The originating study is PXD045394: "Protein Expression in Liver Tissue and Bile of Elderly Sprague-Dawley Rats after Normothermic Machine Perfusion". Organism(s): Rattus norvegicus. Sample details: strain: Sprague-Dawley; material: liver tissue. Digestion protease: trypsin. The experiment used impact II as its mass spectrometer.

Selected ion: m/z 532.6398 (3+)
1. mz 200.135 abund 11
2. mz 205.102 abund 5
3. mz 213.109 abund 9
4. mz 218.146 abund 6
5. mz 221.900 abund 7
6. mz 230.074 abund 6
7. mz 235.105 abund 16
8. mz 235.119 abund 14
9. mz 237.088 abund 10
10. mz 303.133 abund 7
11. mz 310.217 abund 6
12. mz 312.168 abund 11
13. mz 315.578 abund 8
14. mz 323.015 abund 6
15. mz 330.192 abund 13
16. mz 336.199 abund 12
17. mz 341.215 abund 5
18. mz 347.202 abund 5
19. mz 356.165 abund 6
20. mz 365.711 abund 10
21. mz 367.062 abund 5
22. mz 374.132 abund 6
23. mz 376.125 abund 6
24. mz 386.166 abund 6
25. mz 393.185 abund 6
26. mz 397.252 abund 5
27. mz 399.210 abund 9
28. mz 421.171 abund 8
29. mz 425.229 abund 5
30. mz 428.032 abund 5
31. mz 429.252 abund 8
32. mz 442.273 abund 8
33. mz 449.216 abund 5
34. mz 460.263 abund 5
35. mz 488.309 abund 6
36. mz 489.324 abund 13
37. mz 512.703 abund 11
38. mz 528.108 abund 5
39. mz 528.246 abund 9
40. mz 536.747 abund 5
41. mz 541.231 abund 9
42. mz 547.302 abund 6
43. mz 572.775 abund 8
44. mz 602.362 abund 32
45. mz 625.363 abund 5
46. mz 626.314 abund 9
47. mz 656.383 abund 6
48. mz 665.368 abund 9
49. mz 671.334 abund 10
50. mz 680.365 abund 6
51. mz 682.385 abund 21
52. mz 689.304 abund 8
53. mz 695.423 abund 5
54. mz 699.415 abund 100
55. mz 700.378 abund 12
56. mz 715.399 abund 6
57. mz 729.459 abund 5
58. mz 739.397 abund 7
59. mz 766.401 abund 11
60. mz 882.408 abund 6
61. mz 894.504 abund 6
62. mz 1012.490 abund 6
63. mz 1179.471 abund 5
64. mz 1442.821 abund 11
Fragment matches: y5 at 602.362, y6 +P at 699.415, b4 at 442.273, y6-NH3 at 682.385, y12-H2O++ at 625.363, b8-H2O at 766.401
Likeliest peptide: LTNILDGGLPNTVLR
P(correct): 60%
Observed mass: 1594.898 Da